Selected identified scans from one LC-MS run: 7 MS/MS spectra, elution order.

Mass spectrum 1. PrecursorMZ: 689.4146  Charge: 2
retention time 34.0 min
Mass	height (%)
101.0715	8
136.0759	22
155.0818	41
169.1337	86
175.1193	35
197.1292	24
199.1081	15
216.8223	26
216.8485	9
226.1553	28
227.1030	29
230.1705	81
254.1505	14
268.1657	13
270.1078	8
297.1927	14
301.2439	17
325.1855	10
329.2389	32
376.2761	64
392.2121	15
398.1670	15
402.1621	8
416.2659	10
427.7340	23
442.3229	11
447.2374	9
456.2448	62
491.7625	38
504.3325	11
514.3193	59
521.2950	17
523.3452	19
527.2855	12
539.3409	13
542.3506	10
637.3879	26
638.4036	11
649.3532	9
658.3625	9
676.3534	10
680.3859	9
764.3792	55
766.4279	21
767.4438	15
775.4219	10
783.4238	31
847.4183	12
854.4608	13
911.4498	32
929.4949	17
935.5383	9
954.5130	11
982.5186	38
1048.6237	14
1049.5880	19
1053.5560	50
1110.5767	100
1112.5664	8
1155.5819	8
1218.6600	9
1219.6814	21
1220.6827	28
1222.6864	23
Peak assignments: 376.2761 y1; 504.3325 y2; 1049.5880 y7; 329.2389 b1; 416.2659 b2; 676.3534 b4; 775.4219 b5; 301.2439 a1; 101.0715 imm. Q; 230.1705 whole tag
Suggested sequence: (tmt)-VSMEVVQK(tmt)
Confidence: 90%
Likely also present: (tmt)-AGYQDM(ox)PEYENFK(tmt), 3+, precursor 689.34. Ions: 521.2950 b3; 523.3452 y2; 637.3879 y3; 649.3532 b4; 764.3792 b5; 766.4279 y4; 929.4949 y5; 1155.5819 y7

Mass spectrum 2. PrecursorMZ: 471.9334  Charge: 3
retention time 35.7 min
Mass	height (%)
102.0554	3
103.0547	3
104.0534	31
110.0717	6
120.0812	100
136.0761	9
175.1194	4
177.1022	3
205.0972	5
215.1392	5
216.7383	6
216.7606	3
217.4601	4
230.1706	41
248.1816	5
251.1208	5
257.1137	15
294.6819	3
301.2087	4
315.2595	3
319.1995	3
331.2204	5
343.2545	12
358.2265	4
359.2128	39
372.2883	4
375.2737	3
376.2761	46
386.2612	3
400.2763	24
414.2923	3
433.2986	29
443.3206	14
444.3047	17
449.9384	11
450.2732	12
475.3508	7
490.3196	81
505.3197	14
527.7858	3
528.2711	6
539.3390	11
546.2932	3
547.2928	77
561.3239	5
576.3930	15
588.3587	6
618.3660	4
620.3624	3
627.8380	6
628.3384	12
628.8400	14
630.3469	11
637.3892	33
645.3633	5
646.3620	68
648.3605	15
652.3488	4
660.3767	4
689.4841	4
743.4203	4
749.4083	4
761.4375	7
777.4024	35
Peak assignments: 376.2761 y1; 433.2986 y2; 490.3196 y3; 637.3892 y4; 319.1995 y4^2+; 331.2204 b1; 547.2928 b3; 646.3620 b4; 777.4024 b5; 620.3624 y4-NH3; 618.3660 a4; 749.4083 a5; 177.1022 int. FG-CO; 205.0972 int. FG; 104.0534 imm. M; 120.0812 imm. F; 230.1706 whole tag
Suggested sequence: (tmt)-TTDVMFGGK(tmt)
Confidence: 99%

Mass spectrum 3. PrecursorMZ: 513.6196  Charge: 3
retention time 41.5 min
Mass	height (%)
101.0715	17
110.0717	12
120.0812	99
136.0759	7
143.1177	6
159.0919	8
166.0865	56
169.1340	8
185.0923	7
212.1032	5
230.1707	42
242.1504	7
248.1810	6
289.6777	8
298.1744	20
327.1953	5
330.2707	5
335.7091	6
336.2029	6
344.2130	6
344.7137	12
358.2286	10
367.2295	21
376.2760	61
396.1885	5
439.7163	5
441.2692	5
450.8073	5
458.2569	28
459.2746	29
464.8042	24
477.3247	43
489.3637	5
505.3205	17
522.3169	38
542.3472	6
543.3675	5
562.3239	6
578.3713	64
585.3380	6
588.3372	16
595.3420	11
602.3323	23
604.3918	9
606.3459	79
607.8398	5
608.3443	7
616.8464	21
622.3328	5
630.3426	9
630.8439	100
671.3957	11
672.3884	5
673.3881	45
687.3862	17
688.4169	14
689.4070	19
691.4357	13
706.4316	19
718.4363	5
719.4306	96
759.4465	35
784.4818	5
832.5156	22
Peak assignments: 166.0865 y1; 344.2130 b1; 458.2569 b2; 464.8042 b4^2+; 522.3169 b5^2+; 602.3323 b6^2+; 630.8439 b7^2+; 687.3862 b8^2+; 622.3328 b7-NH3^2+; 120.0812 imm. F; 230.1707 whole tag
Suggested sequence: (tmt)-NNLK(tmt)DC(cam)GLF
Confidence: 99%
Likely also present: (tmt)-QTFLLQTTK(tmt), 3+, precursor 513.32. Ions: 376.2760 y1; 459.2746 b2; 477.3247 y2; 578.3713 y3; 606.3459 b3; 706.4316 y4; 719.4306 b4; 832.5156 b5

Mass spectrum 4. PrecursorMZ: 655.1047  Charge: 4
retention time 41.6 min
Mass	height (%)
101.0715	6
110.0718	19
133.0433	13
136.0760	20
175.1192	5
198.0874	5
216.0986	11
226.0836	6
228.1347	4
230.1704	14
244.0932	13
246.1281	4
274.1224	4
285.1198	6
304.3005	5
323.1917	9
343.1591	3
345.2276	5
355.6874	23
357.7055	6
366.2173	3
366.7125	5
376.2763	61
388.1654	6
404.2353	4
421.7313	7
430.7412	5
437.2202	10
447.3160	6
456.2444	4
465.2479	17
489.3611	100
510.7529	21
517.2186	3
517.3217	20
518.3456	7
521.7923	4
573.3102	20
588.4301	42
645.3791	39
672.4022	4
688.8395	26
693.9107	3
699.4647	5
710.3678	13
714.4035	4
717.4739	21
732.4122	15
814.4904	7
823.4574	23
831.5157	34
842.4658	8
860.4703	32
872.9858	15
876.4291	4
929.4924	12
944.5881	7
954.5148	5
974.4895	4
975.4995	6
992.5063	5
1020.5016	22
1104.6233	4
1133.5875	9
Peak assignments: 175.1192 y1; 345.2276 y3; 672.4022 y6; 693.9107 y10^2+; 823.4574 y13^2+; 872.9858 y14^2+; 954.5148 y15^2+; 573.3102 b3; 710.3678 b4; 355.6874 b4^2+; 437.2202 b5^2+; 110.0718 imm. H; 136.0760 imm. Y; 230.1704 whole tag
Suggested sequence: (tmt)-DVEHYVGSDK(tmt)EIDVIDVAR
Confidence: 90%

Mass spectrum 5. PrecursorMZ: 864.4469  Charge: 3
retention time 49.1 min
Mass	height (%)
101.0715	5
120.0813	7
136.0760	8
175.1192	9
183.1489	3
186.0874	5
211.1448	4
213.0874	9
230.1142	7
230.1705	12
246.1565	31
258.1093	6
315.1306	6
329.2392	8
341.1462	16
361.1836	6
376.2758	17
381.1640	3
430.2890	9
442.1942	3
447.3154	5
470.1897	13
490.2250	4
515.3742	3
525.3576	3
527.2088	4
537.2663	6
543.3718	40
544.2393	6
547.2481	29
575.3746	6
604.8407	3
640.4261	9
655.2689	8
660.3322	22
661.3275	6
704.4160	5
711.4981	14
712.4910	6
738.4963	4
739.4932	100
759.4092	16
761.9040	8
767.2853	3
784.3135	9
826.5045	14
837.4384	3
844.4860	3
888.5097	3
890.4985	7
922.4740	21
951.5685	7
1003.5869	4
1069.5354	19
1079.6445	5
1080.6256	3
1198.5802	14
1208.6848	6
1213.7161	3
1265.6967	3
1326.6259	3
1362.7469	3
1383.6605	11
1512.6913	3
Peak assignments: 175.1192 y1; 246.1565 y2; 361.1836 y3; 490.2250 y4; 547.2481 y5; 660.3322 y6; 759.4092 y7; 922.4740 y8; 1069.5354 y9; 1198.5802 y10; 1326.6259 y11; 1383.6605 y12; 1512.6913 y13; 329.2392 b1; 430.2890 b2; 543.3718 b3; 640.4261 b4; 739.4932 b5; 951.5685 b7; 1079.6445 b8; 1208.6848 b9; 1265.6967 b10; 525.3576 b3-H2O; 515.3742 a3; 711.4981 a5; 183.1489 int. LP-CO; 186.0874 int. GQ; 211.1448 int. LP; 213.0874 int. PD; 230.1142 int. QE-CO; 258.1093 int. QE; 315.1306 int. QEG; 341.1462 int. PDQ; 470.1897 int. PDQE; 527.2088 int. PDQEG; 537.2663 int. PVPDQ; 655.2689 int. PDQEGQ; 101.0715 imm. Q; 120.0813 imm. F; 136.0760 imm. Y; 230.1705 whole tag
Suggested sequence: (tmt)-VTLPVPDQEGQEFYVLGEDAR
Confidence: 99%

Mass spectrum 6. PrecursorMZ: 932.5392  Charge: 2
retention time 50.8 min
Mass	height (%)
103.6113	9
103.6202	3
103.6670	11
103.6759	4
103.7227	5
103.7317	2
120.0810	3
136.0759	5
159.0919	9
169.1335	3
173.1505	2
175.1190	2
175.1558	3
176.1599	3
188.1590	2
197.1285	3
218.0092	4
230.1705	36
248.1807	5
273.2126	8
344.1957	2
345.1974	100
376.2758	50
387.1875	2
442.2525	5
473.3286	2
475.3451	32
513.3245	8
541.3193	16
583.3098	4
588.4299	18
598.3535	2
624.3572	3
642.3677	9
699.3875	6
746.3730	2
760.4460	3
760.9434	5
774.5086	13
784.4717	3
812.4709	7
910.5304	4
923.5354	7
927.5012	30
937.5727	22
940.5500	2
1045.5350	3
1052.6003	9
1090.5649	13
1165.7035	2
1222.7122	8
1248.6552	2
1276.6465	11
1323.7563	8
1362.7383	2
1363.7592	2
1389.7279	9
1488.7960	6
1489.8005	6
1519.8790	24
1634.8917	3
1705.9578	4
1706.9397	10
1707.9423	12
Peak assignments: 376.2758 y1; 475.3451 y2; 588.4299 y3; 774.5086 y4; 937.5727 y5; 1052.6003 y6; 1222.7122 y8; 1323.7563 y9; 1519.8790 y11; 760.4460 y11^2+; 345.1974 b1; 442.2525 b2; 541.3193 b3; 642.3677 b4; 699.3875 b5; 812.4709 b6; 927.5012 b7; 1090.5649 b8; 1276.6465 b9; 1389.7279 b10; 1488.7960 b11; 624.3572 b4-H2O; 513.3245 a3; 1248.6552 a9; 923.5354 precursor-H2O^2+; 169.1335 int. PV-CO; 197.1285 int. PV; 387.1875 int. TGLD; 583.3098 int. PVTGLD; 136.0759 imm. Y; 159.0919 imm. W; 230.1705 whole tag; 760.9434 y11^2+ M+1; 1489.8005 b11 M+1
Suggested sequence: (tmt)-DPVTGLDYWIVK(tmt)
Confidence: 99%

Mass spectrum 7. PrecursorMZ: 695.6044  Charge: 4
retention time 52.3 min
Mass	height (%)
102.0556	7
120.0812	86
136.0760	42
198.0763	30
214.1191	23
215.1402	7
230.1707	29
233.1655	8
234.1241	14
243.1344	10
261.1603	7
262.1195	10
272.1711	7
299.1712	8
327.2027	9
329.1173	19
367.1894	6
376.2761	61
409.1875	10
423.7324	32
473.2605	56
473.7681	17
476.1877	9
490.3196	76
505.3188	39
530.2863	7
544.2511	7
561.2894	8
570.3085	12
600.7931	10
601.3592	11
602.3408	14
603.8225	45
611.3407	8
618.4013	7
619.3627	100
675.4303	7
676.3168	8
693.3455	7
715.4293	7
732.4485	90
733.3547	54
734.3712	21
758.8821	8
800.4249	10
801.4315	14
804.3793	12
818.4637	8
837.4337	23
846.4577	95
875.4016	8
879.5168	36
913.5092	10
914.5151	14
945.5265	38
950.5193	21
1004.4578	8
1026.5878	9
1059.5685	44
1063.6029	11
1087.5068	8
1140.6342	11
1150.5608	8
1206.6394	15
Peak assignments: 376.2761 y1; 505.3188 y2; 618.4013 y3; 675.4303 y4; 732.4485 y5; 1150.5608 y8; 561.2894 b3; 676.3168 b4; 804.3793 b5; 875.4016 b6; 1004.4578 b7; 715.4293 y5-NH3; 1087.5068 b8-H2O; 102.0556 imm. E; 230.1707 whole tag
Suggested sequence: (tmt)-MAEDQAETIANLIEEC(cam)GGLEK(tmt)
Confidence: 99%
Likely also present: (tmt)-QDPYLVNFFLENK(tmt), 3+, precursor 695.72. Ions: 490.3196 y2; 570.3085 b3; 619.3627 y3; 846.4577 b5; 879.5168 y5; 945.5265 b6; 1026.5878 y6; 1059.5685 b7; 1206.6394 b8

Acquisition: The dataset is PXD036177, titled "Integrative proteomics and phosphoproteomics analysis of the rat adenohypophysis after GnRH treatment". Biological source: Rattus norvegicus. Recorded for this sample: material: adenohypophysis; multiplexed conditions: negative control and GnRH (gonadorelin) treated. Enzyme: trypsin. Acquisition: HCD on Q Exactive HF.